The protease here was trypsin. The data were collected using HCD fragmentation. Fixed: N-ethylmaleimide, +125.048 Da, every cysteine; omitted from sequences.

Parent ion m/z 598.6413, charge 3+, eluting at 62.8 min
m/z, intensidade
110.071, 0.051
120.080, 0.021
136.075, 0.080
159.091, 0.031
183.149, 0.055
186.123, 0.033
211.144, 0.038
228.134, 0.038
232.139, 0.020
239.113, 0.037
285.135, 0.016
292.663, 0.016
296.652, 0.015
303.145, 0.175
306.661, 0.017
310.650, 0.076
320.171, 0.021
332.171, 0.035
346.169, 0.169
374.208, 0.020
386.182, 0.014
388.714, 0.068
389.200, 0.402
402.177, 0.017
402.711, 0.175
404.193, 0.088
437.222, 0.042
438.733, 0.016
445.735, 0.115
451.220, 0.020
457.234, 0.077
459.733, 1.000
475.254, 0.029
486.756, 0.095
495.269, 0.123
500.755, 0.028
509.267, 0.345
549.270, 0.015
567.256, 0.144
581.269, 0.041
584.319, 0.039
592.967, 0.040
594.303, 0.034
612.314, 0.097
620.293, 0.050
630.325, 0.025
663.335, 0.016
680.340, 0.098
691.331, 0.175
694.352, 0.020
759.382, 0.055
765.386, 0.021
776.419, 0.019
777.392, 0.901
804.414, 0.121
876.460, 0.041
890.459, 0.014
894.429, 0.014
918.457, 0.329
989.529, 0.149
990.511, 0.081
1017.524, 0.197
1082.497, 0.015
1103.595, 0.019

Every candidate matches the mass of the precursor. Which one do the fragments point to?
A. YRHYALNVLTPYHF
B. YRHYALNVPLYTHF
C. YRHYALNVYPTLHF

Result: B, YRHYALNVPLYTHF. Totals of matched b and y ions: 19 for A, 22 for B and 19 for C.

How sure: very strong, 99%
Peak annotations: 110.07 (H immonium); 120.08 (F immonium); 136.08 (Y immonium); 183.15 (int PL-CO); 211.14 (int PL); 228.13 (int LN); 239.11 (int TH); 285.14 (y2-H2O); 303.15 (y2); 310.65 (b4^2); 320.17 (b2); 346.17 (b5^2); 374.21 (int PLY); 386.18 (y3-H2O); 389.20 (y6^2); 402.18 (int YTH); 402.71 (b6^2); 404.19 (y3); 438.73 (y7^2); 451.22 (b7-NH3^2); 457.23 (b3); 459.73 (b7^2); 475.25 (int PLYT); 500.76 (b8-NH3^2); 509.27 (b8^2); 567.26 (y4); 592.97 (parent-NH3^3); 612.31 (int PLYTH); 620.29 (b4); 663.34 (a5); 680.34 (y5); 691.33 (b5); 759.38 (y6-H2O); 776.42 (a6); 777.39 (y6); 804.41 (b6); 876.46 (y7); 890.46 (a7); 918.46 (b7); 989.53 (a8); 990.51 (y8); 1017.52 (b8); 1103.60 (y9)